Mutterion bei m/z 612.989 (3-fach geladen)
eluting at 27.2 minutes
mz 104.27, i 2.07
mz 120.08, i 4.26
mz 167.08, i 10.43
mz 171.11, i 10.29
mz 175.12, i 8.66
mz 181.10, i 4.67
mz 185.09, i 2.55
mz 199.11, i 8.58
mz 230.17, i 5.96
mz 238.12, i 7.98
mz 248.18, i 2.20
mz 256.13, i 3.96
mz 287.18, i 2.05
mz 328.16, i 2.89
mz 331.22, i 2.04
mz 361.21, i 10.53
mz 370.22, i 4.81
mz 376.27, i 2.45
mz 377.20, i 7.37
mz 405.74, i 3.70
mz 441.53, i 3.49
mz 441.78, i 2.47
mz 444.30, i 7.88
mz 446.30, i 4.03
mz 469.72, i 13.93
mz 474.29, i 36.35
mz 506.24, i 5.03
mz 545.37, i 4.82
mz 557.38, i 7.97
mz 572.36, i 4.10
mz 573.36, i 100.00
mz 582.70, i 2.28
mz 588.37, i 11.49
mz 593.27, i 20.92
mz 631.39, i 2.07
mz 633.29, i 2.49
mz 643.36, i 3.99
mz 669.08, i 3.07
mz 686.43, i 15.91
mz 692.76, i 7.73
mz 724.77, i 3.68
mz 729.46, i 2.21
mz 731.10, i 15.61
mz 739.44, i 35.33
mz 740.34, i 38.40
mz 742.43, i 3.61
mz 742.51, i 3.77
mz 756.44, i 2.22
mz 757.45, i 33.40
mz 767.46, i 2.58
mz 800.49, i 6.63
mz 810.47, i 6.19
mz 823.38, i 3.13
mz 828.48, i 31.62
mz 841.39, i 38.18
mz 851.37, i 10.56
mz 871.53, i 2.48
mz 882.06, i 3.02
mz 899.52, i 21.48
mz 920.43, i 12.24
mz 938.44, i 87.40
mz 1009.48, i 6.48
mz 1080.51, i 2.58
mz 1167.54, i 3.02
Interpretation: [TMT6plex]-MIVPSAAPTFSEAMR
Estimated confidence: almost certain, 99%
Calculated mass: 1835.9477 Da
Explained intensity: 81%
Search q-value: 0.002
Organism: Chaetomium thermophilum
Measured neutral mass: 1835.945 Da
Ion assignments: 175.12 y1 +R; 377.20 y3 +AM; 506.24 y4 +E; 593.27 y5 +S; 740.34 y6 +F; 841.39 y7 +T; 938.44 y8 +P; 469.72 y8++; 1009.48 y9 +A; 1080.51 y10 +A; 1167.54 y11 +S; 361.21 b1 +[TMT6plex]-M; 474.29 b2 +I; 573.36 b3 +V; 757.45 b5 +PS; 828.48 b6 +A; 899.52 b7 +A; 823.38 y7-H2O; 920.43 y8-H2O; 739.44 b5-H2O; 810.47 b6-H2O; 446.30 a2; 545.37 a3; 729.46 a5; 800.49 a6; 871.53 a7; 167.08 PS-H2O internal; 171.11 PT-CO internal; 181.10 PT-H2O internal; 185.09 PS internal; 199.11 PT internal; 238.12 PSA-H2O internal; 256.13 PSA internal; 633.29 PTFSEA internal; 120.08 immonium F; 230.17 tag ion

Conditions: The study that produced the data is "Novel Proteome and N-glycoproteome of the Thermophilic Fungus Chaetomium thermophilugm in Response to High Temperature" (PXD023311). organism=Thermochaetoides thermophila. Mycelium ground in liquid nitrogen, phenol extraction, trypsin digestion, TMT-10plex labelling, high-pH reversed-phase fractionation; HILIC glycopeptide enrichment with PNGase F deglycosylation; nanoLC-MS/MS data-dependent acquisition on Orbitrap. Sample details: strain: CGMCC 3.17990; material: mycelium; medium: CCM medium; time: 3 days growth; temperature: 30, 50 and 55 °C mixed in one TMT set; fraction: 18. The protein sample was treated with trypsin for digestion. How were the spectra acquired? On Q Exactive Plus, using HCD.